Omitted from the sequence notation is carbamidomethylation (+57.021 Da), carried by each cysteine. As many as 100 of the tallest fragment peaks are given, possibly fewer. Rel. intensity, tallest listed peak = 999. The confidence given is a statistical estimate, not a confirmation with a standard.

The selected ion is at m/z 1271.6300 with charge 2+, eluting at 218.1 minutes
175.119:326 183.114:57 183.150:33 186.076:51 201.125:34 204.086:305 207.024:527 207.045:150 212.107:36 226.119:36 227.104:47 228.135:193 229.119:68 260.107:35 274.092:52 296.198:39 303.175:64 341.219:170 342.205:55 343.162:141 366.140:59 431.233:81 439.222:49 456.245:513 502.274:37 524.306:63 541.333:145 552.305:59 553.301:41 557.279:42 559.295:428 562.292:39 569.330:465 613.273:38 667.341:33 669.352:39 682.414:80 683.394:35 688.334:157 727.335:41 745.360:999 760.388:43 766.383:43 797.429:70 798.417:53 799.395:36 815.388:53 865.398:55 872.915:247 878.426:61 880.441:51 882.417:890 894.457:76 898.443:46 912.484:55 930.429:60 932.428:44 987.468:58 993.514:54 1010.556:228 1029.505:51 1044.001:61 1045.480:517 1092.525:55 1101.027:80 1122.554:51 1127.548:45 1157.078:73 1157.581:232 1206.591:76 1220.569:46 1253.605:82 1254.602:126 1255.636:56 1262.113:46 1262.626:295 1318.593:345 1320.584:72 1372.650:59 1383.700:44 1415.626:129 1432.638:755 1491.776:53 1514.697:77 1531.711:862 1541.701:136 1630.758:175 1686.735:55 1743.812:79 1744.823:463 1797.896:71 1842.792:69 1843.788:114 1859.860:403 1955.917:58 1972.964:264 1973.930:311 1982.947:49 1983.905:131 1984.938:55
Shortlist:
  LDINLLDNVVNCLYHGEGAQQR with an M+1 precursor | 0.90
Molecular formula: C108H173N33O36S
Explained intensity: 69%
Neutral mass: 2541.245 Da (M+1 peak)
Order not shown by the fragments: L1-D2
Labelled peaks: 745.360 y7 | 882.417 y8 | 1531.711 y13 | 1432.638 y12 | 1045.480 y9 | 456.245 b4 | 569.330 b5 | 1744.823 y15 | 559.295 y5 | 1859.860 y16 | 1318.593 y11 | 175.119 y1 | 1262.626 precursor-NH3^2 | 872.915 y15^2 | 1157.581 y20^2 isotope | 1010.556 b9 | 228.135 internal IN | 1630.758 y14 | 341.219 internal INL | 688.334 y6 | 541.333 a5 | 343.162 internal DIN | 1415.626 y12-NH3 | 431.233 y3 | 682.414 b6 | 1514.697 y13-NH3 | 894.457 b8-NH3 | 1157.078 y20^2 | 797.429 b7 | 229.119 b2 | 303.175 y2 | 930.429 y16^2 | 552.305 b5-NH3 | 1955.917 y17-NH3 | 865.398 y8-NH3 | 342.205 b3 | 993.514 b9-NH3 | 439.222 b4-NH3 | 1982.947 b17 | 1262.113 precursor-H2O^2 | 1383.700 b12 | 502.274 y4 | 201.125 a2

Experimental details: The specimen is from Homo sapiens. The sample: strain: OVISE; material: cultured cells; genotype: ARID1A mutant with tet-inducible wild-type ARID1A; treatment: doxycycline (ARID1A induction); dose: 1 µg/ml; time: 96 h; medium: RPMI 1640 with 10% fetal calf serum. Proteolytic enzyme: trypsin. MS2 fragmentation method: HCD.